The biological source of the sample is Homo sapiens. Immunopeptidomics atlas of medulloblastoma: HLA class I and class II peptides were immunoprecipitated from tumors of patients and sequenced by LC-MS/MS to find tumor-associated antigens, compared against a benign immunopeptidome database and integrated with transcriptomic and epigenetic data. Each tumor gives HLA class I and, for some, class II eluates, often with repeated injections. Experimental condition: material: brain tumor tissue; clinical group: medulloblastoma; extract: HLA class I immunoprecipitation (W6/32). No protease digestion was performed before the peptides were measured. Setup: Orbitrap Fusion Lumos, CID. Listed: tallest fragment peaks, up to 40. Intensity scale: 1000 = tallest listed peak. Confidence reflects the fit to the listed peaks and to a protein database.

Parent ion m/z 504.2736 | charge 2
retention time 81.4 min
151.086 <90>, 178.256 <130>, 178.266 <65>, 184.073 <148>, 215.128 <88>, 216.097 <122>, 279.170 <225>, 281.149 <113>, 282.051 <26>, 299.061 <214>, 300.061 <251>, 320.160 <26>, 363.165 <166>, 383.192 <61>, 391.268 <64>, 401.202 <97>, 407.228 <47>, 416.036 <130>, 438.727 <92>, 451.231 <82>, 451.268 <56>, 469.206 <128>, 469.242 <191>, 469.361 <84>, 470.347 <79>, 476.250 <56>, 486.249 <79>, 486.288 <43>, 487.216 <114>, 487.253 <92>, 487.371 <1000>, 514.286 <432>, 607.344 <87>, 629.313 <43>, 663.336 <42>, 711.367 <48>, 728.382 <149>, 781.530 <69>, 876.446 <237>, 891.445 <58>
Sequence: TVAEISQFL (almost certain)
Elemental formula: C46H74N10O15 | Calculated monoisotopic mass: 1006.5335 Da | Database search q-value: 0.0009 | Protein: ADP-ribosylation factor-like protein 5A (ARL5A, Q9Y689) | Protein positions: 134-142 | Organism: Homo sapiens | Residues whose order the peaks leave open: T1-E4
Fragment matches:
151.086 <90> [unknown], 178.256 <130> [unknown], 178.266 <65> [unknown], 184.073 <148> [unknown], 215.128 <88> [unknown], 216.097 <122> [unknown], 279.170 <225> [y2], 281.149 <113> [unknown], 282.051 <26> [unknown], 299.061 <214> [unknown], 300.061 <251> [unknown], 320.160 <26> [unknown], 363.165 <166> [internal SQF], 383.192 <61> [b4-H2O], 391.268 <64> [unknown], 401.202 <97> [b4], 407.228 <47> [y3], 416.036 <130> [unknown], 438.727 <92> [unknown], 451.231 <82> [unknown], 451.268 <56> [unknown], 469.206 <128> [unknown], 469.242 <191> [unknown], 469.361 <84> [unknown], 470.347 <79> [unknown], 476.250 <56> [y4-H2O], 486.249 <79> [unknown], 486.288 <43> [a5], 487.216 <114> [unknown], 487.253 <92> [unknown], 487.371 <1000> [unknown], 514.286 <432> [b5], 607.344 <87> [y5], 629.313 <43> [unknown], 663.336 <42> [unknown], 711.367 <48> [b7-H2O], 728.382 <149> [unknown], 781.530 <69> [unknown], 876.446 <237> [b8], 891.445 <58> [unknown]